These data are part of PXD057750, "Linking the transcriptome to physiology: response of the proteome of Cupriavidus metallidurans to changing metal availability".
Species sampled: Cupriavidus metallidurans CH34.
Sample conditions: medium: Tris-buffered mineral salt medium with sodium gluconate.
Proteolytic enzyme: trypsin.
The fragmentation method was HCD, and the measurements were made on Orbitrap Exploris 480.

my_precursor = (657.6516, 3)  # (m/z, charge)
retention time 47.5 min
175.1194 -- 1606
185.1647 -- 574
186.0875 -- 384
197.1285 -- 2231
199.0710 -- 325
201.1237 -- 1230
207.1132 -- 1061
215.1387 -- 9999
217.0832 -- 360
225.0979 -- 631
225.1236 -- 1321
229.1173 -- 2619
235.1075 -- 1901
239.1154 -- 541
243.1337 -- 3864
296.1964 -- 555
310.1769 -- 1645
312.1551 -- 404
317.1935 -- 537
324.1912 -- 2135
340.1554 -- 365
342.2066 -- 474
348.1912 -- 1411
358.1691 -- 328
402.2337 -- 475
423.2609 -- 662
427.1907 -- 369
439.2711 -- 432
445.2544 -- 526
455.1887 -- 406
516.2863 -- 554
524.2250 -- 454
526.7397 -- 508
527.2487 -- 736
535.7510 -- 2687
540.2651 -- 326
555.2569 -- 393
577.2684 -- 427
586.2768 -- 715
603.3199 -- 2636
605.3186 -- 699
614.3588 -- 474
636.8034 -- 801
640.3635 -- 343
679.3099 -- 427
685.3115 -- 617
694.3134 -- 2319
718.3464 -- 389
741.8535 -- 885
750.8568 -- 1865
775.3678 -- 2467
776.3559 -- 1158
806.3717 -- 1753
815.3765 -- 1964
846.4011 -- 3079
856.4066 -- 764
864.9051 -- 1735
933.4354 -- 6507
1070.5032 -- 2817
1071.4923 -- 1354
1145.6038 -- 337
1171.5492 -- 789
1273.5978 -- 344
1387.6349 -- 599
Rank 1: ELVEIN(deam)TTHSAGDSAQAAR 0.99
Chemical formula: C80H131N25O33
Theoretical neutral mass: 1969.9341 Da
Backbone bonds with an ion: 16 of 18
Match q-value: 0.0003
Protein match: Peptidase M20 dimerisation domain-containing protein (Rmet_3665, Q1LH39)
Location: 53-71
Observed mass: 1969.933 Da
Marked peaks: 175.1194 (y1), 317.1935 (y3), 445.2544 (y4), 516.2863 (y5), 603.3199 (y6), 718.3464 (y7), 775.3678 (y8), 846.4011 (y9), 933.4354 (y10), 1070.5032 (y11), 535.7510 (y11²⁺), 1171.5492 (y12), 586.2768 (y12²⁺), 636.8034 (y13²⁺), 1387.6349 (y14), 694.3134 (y14²⁺), 750.8568 (y15²⁺), 815.3765 (y16²⁺), 864.9051 (y17²⁺), 243.1337 (b2), 342.2066 (b3), 526.7397 (y11-H2O²⁺), 527.2487 (y11-NH3²⁺), 577.2684 (y12-H2O²⁺), 685.3115 (y14-H2O²⁺), 741.8535 (y15-H2O²⁺), 806.3717 (y16-H2O²⁺), 856.4066 (y17-NH3²⁺), 225.1236 (b2-H2O), 324.1912 (b3-H2O), 215.1387 (a2), 199.0710 (N(deam)T-H2O internal), 201.1237 (VE-CO internal), 217.0832 (N(deam)T internal), 225.0979 (HS internal), 229.1173 (VE internal), 239.1154 (TH internal), 358.1691 (SAQA internal), 427.1907 (TTHS internal), 455.1887 (N(deam)TTH internal)